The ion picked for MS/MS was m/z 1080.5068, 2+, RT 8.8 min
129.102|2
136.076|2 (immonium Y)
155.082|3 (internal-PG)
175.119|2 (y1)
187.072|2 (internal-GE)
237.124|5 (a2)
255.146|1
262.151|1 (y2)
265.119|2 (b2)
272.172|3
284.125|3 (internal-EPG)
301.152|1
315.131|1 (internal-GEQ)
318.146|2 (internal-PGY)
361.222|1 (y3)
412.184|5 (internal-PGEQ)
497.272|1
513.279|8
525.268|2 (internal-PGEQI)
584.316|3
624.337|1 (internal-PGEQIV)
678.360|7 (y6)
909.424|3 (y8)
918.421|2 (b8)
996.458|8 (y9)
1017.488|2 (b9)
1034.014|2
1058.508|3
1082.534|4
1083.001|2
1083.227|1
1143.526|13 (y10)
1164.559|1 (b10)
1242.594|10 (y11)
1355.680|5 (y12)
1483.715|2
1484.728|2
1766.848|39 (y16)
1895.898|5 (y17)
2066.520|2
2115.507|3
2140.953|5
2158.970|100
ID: TYEPGEQIVFSCQPGYVSR
Probability: 99%
Runners-up: -
Modifications: none; Calculated monoisotopic mass: 2158.9994 Da; Precursor error: -0.1 ppm; Neutral mass: 2158.999 Da; Stretches of unproven order: T1-Y2, P4-Q7, C12-Q13, P14-Y16

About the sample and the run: The digest was prepared with trypsin. MS used: Q Exactive.